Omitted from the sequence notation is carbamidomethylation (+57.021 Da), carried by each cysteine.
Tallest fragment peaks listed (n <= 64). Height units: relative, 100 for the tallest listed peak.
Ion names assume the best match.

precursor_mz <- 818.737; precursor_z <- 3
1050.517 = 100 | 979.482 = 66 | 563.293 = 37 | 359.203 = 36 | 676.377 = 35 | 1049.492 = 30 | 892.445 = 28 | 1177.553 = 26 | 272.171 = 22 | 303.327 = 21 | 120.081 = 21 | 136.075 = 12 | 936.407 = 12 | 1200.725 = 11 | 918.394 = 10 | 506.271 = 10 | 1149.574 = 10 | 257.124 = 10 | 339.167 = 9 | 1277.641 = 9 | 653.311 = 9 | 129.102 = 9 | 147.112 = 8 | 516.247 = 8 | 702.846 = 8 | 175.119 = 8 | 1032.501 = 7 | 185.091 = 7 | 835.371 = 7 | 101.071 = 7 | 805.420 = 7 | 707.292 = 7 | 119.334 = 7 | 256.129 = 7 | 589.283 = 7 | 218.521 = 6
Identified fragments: y1 +R 175.12, y2 +P 272.17, y3 +S 359.20, y4 +F 506.27, y5 +G 563.29, y6 +L 676.38, y7 +E 805.42, y8 +S 892.45, y9 +S 979.48, y10 +A 1050.52, y11 +V 1149.57, y12 +Q 1277.64, b2 +SP 185.09, b3 +A 256.13, b8 835.37, b9 +T 936.41, b10 +L 1049.49, b11 +Q 1177.55, y10-H2O 1032.50, b9-H2O 918.39, int(QQ) 257.12, Q immonium 101.07, F immonium 120.08
Hits:
#1 SPAPFM[Oxidation]TSTLQQVASSELGFSPR, 0.98
Monoisotopic mass: 2453.1897 Da
Matched intensity: 81%
Protein: DNA topoisomerase 1 (topA, B9L7D9)
Residues: 250-272
Precursor neutral mass: 2453.189 Da
Order taken from the database: S1-P2, P4-S8

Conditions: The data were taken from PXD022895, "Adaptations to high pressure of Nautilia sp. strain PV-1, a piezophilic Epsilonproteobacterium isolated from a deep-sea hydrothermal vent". The sample was obtained from Nautilia sp. PV-1. The study examines how hydrostatic pressure affects protein expression in a piezophilic, thermophilic, chemolithoautotrophic deep-sea vent bacterium. Cells were grown in a high-pressure continuous culture at high pressure (20 MPa) and low pressure, and in low-pressure batch culture, and compared by label-free spectral-counting proteomics with two biological and two technical replicates. enzyme=trypsin. The mass spectrometer used for acquisition was Q Exactive HF.